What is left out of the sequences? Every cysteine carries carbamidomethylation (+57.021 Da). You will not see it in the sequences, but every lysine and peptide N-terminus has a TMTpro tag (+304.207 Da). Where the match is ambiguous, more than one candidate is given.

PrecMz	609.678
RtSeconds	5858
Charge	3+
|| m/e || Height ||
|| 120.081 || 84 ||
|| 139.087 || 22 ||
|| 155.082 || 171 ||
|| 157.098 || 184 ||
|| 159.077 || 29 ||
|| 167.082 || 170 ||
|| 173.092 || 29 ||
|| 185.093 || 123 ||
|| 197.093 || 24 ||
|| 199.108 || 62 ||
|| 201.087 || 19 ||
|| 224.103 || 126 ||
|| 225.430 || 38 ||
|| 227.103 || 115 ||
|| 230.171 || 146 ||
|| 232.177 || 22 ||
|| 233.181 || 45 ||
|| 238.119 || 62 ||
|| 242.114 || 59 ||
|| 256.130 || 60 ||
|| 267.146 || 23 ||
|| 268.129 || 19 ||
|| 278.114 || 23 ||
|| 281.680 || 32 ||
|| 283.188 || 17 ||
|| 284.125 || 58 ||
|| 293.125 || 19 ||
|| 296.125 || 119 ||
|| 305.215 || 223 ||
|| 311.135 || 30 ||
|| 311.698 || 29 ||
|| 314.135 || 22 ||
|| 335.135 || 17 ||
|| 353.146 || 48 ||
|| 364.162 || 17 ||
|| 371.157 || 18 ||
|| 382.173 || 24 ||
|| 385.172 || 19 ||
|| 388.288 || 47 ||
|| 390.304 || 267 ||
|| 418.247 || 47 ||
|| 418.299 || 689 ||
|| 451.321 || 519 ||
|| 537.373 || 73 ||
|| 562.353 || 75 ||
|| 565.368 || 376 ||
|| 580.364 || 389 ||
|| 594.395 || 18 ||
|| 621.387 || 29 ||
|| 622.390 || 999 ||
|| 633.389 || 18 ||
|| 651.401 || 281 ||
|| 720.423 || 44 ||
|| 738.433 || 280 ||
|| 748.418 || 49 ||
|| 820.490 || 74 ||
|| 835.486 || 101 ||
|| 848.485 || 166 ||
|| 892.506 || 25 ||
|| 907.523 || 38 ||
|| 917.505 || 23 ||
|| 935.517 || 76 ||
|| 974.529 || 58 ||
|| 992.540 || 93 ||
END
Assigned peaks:
622.390  b3
418.299  b1
451.321  y1
580.364  y2
565.368  b2
651.401  y3
738.433  y4
390.304  a1
305.215  whole tag
157.098  PS-CO internal
155.082  GP internal
167.082  PS-H2O internal
848.485  b5
224.103  SGP-H2O internal
185.093  PS internal
296.125  PES-H2O internal
227.103  PE internal
835.486  y5
992.540  b7
120.081  immonium F
935.517  b6
562.353  y2-H2O
820.490  a5
537.373  a2
199.108  PE-CO internal
238.119  PSA-H2O internal
256.130  PSA internal
242.114  SGP internal
284.125  GPE internal
974.529  b7-H2O
418.247  y5++
720.423  y4-H2O
907.523  a6
281.680  y2-H2O++
159.077  SA internal
173.092  AE-CO internal
892.506  y6
917.505  b6-H2O
314.135  PES internal
201.087  AE internal
385.172  PSAE internal
371.157  GPES internal
594.395  a3
633.389  y3-H2O
Plausible peptides:
* LFGPESGPSAEK, 0.99
Modified residues: only the fixed ones
Order not fixed by the main ion series: P4-E5

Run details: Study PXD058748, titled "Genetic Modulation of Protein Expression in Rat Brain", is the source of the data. The sample material stems from Rattus norvegicus. Enzyme: trypsin. Spectra were recorded on Orbitrap Fusion using HCD fragmentation.